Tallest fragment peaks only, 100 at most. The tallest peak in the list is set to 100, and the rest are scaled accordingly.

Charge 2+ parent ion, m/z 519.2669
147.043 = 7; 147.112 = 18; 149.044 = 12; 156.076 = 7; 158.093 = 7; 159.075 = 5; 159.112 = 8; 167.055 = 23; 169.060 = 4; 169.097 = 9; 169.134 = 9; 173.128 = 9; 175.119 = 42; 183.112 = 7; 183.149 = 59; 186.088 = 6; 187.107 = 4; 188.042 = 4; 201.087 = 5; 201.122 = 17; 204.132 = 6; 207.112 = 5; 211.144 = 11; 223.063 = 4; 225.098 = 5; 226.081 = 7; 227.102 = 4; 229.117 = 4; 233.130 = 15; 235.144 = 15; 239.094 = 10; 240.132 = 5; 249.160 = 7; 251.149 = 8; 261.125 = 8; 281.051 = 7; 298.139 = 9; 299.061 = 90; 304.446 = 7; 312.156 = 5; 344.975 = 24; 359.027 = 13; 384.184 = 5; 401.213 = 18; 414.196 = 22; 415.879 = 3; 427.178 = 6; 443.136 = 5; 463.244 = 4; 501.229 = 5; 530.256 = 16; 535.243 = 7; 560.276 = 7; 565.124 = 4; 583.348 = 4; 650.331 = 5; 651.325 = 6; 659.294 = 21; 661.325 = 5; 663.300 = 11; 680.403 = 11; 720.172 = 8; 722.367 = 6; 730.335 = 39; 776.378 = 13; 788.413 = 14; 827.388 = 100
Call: PLPAEEPER (prob. 99%)
Monoisotopic mass: 1036.5189 Da
Share of listed intensity explained: 40%
Backbone bonds with an ion: 6 of 8
Species: Homo sapiens
Peaks accounted for:
m/z 158.09: y1-NH3
m/z 175.12: y1
m/z 183.15: a2
m/z 211.14: b2
m/z 298.14: internal PAE
m/z 384.18: y3-NH3
m/z 401.21: y3
m/z 414.20: y7^2
m/z 427.18: internal PAEE
m/z 530.26: y4
m/z 659.29: y5
m/z 730.34: y6
m/z 827.39: y7

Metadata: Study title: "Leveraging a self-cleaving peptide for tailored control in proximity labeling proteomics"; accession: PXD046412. Biological source: Homo sapiens. Sample details: material: cells; extract: streptavidin pull-down of biotinylated proteins. The protease used was trypsin. The mass spectrometer used for acquisition was Q Exactive HF. Processing: isotope clusters collapsed and converted to charge 1; other peaks left as measured.